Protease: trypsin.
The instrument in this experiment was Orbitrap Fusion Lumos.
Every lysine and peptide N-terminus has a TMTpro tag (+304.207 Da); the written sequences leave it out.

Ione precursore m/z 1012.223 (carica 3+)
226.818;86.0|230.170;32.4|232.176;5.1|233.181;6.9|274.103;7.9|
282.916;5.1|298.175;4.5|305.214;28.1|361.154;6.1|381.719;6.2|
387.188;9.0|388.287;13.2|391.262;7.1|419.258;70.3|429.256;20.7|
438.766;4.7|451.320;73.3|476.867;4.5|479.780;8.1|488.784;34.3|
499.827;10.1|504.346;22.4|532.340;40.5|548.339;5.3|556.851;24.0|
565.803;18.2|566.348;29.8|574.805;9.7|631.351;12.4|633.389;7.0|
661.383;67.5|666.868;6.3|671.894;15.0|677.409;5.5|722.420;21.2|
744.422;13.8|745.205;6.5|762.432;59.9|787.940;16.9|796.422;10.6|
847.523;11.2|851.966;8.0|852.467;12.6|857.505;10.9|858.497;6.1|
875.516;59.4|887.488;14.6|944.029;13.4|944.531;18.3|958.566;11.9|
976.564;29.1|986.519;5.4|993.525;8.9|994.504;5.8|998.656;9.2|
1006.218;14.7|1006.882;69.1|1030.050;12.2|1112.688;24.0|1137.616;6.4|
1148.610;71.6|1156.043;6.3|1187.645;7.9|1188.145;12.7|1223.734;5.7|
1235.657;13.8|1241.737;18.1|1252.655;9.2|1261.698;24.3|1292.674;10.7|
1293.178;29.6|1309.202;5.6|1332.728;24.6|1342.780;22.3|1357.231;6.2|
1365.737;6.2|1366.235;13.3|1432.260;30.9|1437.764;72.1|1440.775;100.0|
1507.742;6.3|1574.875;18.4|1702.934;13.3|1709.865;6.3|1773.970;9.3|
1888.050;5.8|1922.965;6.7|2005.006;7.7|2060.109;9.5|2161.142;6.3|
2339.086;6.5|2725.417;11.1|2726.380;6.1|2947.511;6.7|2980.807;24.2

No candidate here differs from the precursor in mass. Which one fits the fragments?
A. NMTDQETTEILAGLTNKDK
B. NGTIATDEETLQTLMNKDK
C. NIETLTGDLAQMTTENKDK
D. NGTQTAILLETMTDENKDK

NIETLTGDLAQMTTENKDK, listed as C. A count of matched b and y ions gives 9 for A, 10 for B, 30 for C and 10 for D.

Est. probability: 0.99
Interpreted peaks: y1 = 451.320, b8 = 1148.610, b1 = 419.258, b3 = 661.383, b4 = 762.432, b5 = 875.516, b2 = 532.340, y2 = 566.348, b18^2 13C = 1293.178, b6 = 976.564, whole tag = 305.214, b10 = 1332.728, b9 = 1261.698, y4^2 = 556.851, y4 = 1112.688, a2 = 504.346, y6 = 1342.780, y7^2 = 722.420, y8 = 1574.875, y11^2 13C = 944.531, y5 = 1241.737, y8^2 = 787.940, y6^2 = 671.894, precursor-H2O^3 = 1006.218, y10^2 = 887.488, b4-H2O = 744.422, y11^2 = 944.029, y9 = 1702.934, y16^2 13C = 1188.145, y9^2 13C = 852.467, y13^2 = 1030.050, a5 = 847.523, b5-H2O = 857.505, b18^2 = 1292.674, y3^2 = 499.827, y10 = 1773.970, y3 = 998.656, internal-LTGD = 387.188, y9^2 = 851.966, internal-TGD = 274.103, y16^2 = 1187.645, a1 = 391.262, a3 = 633.389, b15 = 1922.965, b5-NH3 = 858.497, internal-QMT = 361.154, y5-H2O = 1223.734, y2-H2O = 548.339